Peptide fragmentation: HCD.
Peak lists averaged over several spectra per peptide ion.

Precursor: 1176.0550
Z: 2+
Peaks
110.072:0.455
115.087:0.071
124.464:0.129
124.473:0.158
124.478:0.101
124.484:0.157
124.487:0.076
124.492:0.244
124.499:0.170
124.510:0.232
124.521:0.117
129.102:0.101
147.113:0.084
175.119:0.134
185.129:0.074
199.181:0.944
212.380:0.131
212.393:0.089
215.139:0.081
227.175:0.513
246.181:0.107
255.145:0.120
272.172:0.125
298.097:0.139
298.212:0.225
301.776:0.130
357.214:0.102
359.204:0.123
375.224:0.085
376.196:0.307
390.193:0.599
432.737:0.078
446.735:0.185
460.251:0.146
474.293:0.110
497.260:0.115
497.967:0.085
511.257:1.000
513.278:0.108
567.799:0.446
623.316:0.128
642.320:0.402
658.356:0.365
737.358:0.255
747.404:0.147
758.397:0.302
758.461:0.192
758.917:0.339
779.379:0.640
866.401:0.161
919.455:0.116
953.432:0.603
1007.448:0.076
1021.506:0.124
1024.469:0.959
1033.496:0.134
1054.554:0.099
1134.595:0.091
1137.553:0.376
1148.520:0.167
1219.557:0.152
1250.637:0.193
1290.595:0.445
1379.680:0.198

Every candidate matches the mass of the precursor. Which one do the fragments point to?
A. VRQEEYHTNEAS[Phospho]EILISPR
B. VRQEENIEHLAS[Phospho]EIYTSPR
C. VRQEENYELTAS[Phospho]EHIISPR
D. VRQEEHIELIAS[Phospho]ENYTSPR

D, peptide VRQEEHIELIAS[Phospho]ENYTSPR. b and y ion matches: 5 for A, 7 for B, 6 for C and 13 for D.

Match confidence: 99%
Assignments:
ion	m/z
b6	779.379
imm(H)	110.072
b9²⁺	567.799
b5	642.320
y6	737.358
internal LIA	298.212
y7	866.401
y4	460.251
y1	175.119
y5	623.316
y2	272.172
b8	1021.506
y3	359.204
y2-NH3	255.145
b4	513.278
b9	1134.595